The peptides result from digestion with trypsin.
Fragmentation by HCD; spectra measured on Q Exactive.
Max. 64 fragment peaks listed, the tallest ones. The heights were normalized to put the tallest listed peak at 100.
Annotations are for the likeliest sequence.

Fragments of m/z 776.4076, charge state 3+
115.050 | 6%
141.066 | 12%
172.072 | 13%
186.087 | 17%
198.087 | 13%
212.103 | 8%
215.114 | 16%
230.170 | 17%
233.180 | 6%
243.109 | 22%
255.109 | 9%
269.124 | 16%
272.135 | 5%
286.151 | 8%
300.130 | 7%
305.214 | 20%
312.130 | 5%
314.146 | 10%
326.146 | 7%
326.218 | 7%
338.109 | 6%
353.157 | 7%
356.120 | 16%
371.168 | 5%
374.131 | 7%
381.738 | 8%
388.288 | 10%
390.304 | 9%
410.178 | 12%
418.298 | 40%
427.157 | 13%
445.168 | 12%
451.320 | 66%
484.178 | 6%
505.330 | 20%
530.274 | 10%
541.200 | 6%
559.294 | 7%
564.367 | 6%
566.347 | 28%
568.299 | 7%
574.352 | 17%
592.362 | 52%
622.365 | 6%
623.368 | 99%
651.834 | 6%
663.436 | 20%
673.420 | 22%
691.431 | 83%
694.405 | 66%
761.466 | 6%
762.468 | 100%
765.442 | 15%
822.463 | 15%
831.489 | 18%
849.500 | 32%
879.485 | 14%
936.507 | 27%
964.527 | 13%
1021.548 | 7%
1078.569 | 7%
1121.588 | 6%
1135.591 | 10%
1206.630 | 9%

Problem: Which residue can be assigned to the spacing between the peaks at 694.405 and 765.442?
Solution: The match is alanine (A): gap 71.037, residue mass 71.037.

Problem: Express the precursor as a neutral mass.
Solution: Result 2326.201 Da; calc: (m/z − 1.00728) × 3.

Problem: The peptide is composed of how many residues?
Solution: Number of residues: 22.

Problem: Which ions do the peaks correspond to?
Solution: 451.32 -> y1, 566.35 -> y2, 623.37 -> y3, 694.41 -> y4, 765.44 -> y5, 822.46 -> y6, 879.49 -> y7, 936.51 -> y8, 1121.59 -> y11, 418.30 -> b1, 505.33 -> b2, 592.36 -> b3, 691.43 -> b4, 762.47 -> b5, 849.50 -> b6, 964.53 -> b7, 1021.55 -> b8, 1078.57 -> b9, 1135.59 -> b10, 1206.63 -> b11, 574.35 -> b3-H2O, 673.42 -> b4-H2O, 831.49 -> b6-H2O, 390.30 -> a1, 564.37 -> a3, 663.44 -> a4, 115.05 -> int(GG), 172.07 -> int(GGG), 186.09 -> int(GGA), 243.11 -> int(GGGA), 305.21 -> tag ion

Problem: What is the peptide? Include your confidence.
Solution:
  [+304.2071]-LSSVASN[+0.9840]GGGAGGAGGGAAGDK[+304.2071]: high, 99%

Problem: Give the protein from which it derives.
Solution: Zinc finger protein 503 (ZNF503, Q96F45), residues 134 to 155.